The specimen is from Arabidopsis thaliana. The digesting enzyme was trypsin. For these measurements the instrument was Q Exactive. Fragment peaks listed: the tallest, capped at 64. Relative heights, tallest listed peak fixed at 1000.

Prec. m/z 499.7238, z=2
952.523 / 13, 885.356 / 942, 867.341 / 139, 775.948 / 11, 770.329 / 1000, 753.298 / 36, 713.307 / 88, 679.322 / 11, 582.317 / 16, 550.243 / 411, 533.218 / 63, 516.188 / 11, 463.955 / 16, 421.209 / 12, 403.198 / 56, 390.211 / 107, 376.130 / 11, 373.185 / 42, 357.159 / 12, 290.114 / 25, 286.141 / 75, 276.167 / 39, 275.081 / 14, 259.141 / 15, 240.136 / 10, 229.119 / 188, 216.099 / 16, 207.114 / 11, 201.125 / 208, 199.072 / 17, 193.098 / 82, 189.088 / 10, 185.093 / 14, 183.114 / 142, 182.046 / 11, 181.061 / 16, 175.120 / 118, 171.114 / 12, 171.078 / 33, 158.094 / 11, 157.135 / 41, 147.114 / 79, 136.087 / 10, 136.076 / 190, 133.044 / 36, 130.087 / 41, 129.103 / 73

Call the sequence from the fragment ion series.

At charge 2+, a precursor m/z of 499.7238 gives a neutral mass of 997.433 Da.

y ions read from the C-terminal end; the starting point is water plus a proton (19.018):
y1 175.120: +156.102 = R
y2 276.167: +101.047 = T
y3 390.211: +114.044 = N
y4 550.243: +160.032 = C(+57.02)
y5 713.307: +163.064 = Y
y6 770.329: +57.022 = G
y7 885.356: +115.027 = D
Last y ion to whole peptide (MH+): 113.08 = L/I

b fragments, read from the N-terminus, starting with one proton (1.007):
b2 229.119: +228.112 = a gap that could be D + L/I, or E + V, or M + P
b3 286.141: +57.022 = G

The matched sequence, IDGYC(cam)NTR, has a theoretical mass of 997.429 Da. The ladders do not distinguish L from I.

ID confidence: confident, 99%
Peaks accounted for: C(cam) immonium at 133.044; Y immonium at 136.076; y1-NH3 at 158.094; y1 at 175.120; a2 at 201.125; internal-NT at 216.099; b2 at 229.119; y2-NH3 at 259.141; internal-C(cam)N at 275.081; y2 at 276.167; b3 at 286.141; y5(2+) at 357.159; y3-NH3 at 373.185; internal-C(cam)NT at 376.130; y3 at 390.211; y4-NH3 at 533.218; y4 at 550.243; y5 at 713.307; y6-NH3 at 753.298; y6 at 770.329; y7-H2O at 867.341; y7 at 885.356